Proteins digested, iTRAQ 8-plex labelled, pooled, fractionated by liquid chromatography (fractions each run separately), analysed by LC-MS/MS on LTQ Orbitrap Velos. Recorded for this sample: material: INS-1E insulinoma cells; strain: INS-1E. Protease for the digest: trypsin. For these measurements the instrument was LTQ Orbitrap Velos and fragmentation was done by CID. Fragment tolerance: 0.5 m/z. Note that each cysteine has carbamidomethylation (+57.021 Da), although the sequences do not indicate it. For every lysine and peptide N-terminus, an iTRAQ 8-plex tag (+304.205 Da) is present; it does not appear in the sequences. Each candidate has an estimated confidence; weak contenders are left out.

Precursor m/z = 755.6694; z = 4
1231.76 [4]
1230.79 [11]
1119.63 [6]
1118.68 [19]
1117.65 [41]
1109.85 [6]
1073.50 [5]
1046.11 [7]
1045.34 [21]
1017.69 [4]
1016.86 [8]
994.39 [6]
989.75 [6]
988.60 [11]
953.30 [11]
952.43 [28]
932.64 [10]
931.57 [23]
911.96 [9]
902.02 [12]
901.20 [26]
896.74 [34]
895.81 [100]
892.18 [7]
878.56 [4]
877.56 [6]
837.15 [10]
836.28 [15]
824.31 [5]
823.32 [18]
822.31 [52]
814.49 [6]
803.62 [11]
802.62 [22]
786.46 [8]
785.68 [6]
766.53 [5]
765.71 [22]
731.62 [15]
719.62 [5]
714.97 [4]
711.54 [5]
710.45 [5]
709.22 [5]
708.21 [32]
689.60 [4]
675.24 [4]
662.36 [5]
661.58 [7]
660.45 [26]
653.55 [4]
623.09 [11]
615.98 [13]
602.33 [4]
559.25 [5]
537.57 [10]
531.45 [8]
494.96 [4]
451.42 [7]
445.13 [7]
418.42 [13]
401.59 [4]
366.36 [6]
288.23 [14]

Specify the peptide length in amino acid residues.
A total of 25 residues.

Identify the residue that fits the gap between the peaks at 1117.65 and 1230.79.
The match is leucine or isoleucine (L/I): gap 113.14, residue mass 113.08.

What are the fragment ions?
- y2, 288.23
- y5, 653.55
- y11++, 623.09
- y13++, 708.21
- y14++, 765.71
- y15++, 822.31
- y16++, 895.81
- y17++, 952.43
- y18++, 1016.86
- y19++, 1045.34
- y20++, 1109.85
- b1, 418.42
- b2, 531.45
- b3, 660.45
- b4, 731.62
- b5, 802.62
- b6, 931.57
- b7, 988.60
- b8, 1117.65
- b9, 1230.79
- b9++, 615.98
- b3 iso1, 661.58
- b6 iso1, 932.64
- b7 iso1, 989.75
- b8 iso1, 1118.68

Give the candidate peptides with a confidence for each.
ILEAAEGEIFIDGLNVAHIGLHDLR (prob. 99%)

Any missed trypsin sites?
No site was missed.

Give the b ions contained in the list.
b1, b2, b3, b4, b5, b6, b7, b8 and b9.